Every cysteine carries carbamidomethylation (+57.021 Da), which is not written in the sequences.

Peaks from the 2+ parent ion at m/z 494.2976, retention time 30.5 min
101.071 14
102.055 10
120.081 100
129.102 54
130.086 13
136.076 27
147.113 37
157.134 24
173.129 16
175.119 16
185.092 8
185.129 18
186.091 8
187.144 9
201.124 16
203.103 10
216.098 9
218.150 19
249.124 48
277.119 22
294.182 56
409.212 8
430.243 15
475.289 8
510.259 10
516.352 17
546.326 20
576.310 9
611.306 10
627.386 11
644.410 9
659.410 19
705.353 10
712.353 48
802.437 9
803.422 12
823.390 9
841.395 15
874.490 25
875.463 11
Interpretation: ISQLAASGLK [firm]
Monoisotopic mass: 986.5760 Da
Precursor error: +4.7 ppm
Share of listed intensity explained: 24%
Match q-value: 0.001
Residues whose order the peaks leave open: I1-S2, A6-L9
Matched peaks: 129.10 (y1-H2O); 147.11 (y1); 546.33 (y6); 659.41 (y7); 173.13 (a2); 201.12 (b2); 101.07 (Q immonium); 130.09 (y1-NH3); 475.29 (y5)

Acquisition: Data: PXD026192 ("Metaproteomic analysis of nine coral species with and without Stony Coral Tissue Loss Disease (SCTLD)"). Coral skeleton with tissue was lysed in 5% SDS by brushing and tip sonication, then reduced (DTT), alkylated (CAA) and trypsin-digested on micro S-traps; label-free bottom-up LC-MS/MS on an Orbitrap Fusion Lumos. Recorded for this sample: organism: Colpophyllia natans; material: coral nubbin (tissue with skeleton). For digestion, trypsin was used. Instrument of acquisition: Orbitrap Fusion Lumos.